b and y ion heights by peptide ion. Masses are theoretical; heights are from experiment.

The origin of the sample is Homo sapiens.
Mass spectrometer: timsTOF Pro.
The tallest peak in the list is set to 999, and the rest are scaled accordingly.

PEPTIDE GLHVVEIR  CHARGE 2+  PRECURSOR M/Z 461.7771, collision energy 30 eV
288.20 278 y2
308.17 720 b3
407.24 404 b4
417.25 408 y3
506.31 320 b5
516.31 320 y4
615.38 999 y5
752.44 149 y6

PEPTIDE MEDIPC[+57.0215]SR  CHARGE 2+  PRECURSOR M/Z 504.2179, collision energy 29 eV
261.09 547 b2
376.12 715 b3
519.23 999 y4
586.25 569 b5
632.32 423 y5
747.35 817 y6
876.39 190 y7

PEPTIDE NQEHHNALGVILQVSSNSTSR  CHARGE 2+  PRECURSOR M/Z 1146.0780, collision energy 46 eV
646.27 656 b5
738.34 696 y7
760.31 323 b6
831.35 293 b7
944.43 212 b8
965.46 434 y9
1100.52 999 b10
1191.63 726 y11
1460.81 525 y14

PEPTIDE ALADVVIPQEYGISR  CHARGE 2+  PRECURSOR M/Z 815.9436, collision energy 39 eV
371.19 438 b4
375.24 370 y3
432.26 650 y4
470.26 417 b5
569.33 999 b6
682.41 534 b7
949.47 992 y8
1062.56 671 y9
1161.63 410 y10
1199.63 62 b11
1260.69 212 y11
1375.72 520 y12

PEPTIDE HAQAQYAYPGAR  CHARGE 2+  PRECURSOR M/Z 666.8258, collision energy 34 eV
400.23 882 y4
408.20 872 b4
536.26 680 b5
563.29 542 y5
634.33 340 y6
699.32 765 b6
797.39 914 y7
925.45 531 y8
933.42 850 b8
996.49 701 y9
1124.55 606 y10
1195.59 999 y11